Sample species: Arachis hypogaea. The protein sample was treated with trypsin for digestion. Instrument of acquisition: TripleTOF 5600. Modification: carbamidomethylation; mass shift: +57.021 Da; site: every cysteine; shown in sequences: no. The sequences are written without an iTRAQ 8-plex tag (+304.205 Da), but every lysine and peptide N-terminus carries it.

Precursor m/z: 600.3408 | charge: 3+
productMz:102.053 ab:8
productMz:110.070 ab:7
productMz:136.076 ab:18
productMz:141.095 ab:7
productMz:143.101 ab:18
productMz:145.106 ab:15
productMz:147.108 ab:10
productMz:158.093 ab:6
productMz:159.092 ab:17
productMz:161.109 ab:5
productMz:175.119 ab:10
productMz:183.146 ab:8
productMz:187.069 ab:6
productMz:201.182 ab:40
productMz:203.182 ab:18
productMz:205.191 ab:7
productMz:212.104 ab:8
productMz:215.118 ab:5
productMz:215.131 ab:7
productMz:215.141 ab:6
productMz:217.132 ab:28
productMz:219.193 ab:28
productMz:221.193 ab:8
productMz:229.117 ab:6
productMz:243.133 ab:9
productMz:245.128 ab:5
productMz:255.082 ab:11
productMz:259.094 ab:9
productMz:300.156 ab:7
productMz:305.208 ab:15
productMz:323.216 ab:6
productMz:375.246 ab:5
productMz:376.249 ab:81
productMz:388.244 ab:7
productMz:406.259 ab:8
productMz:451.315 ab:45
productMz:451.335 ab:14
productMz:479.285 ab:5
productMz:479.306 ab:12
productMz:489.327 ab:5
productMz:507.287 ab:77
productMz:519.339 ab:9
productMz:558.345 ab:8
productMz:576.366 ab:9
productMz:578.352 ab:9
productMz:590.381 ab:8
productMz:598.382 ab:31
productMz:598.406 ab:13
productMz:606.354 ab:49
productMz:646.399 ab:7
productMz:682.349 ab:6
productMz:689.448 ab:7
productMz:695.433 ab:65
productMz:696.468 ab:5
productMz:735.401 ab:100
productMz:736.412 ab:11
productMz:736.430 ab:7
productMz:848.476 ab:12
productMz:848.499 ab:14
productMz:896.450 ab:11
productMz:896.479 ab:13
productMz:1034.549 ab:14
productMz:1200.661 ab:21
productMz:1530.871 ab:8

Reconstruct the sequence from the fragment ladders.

Precursor m/z = 600.3408, charge = 3+, neutral mass = 1798.001 Da.

Reading from the C-terminal end, the y series starts at water plus a proton (19.018):
y1 451.315: +432.297 = K(+304.21)
y2 598.382: +147.067 = F
y3 695.433: +97.051 = P
Spacing between the final y ion and MH+: 1103.57 = an unassigned stretch

b-ion ladder, read starting at the N-terminus, from a single proton (1.007):
b1 376.249: +375.242 = A with the terminal +304.21
b2 507.287: +131.038 = M
b3 606.354: +99.067 = V
b4 735.401: +129.047 = E
b5 848.476: +113.075 = L/I

Across the two ladders, b 848.476 to the complement of y 695.433: 256.11 = maybe Q + Q

Together the steps give AMVEL[gap 256.11]PFK, with each open stretch written as its mass. Any L could be I.

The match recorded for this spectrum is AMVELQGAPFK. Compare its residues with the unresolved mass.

QGA weighs 256.117, for the gap of 256.11.
Its calculated mass is 1798.027 Da, and the precursor gives 1798.001.

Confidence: highly likely, 90%
Fragment matches: 451.315 y1 | 598.382 y2 | 695.433 y3 | 376.249 b1 | 507.287 b2 | 606.354 b3 | 735.401 b4 | 848.476 b5 | 217.132 int PF-CO | 229.117 int VE | 243.133 int EL | 245.128 int PF | 102.053 immonium E | 305.208 tag ion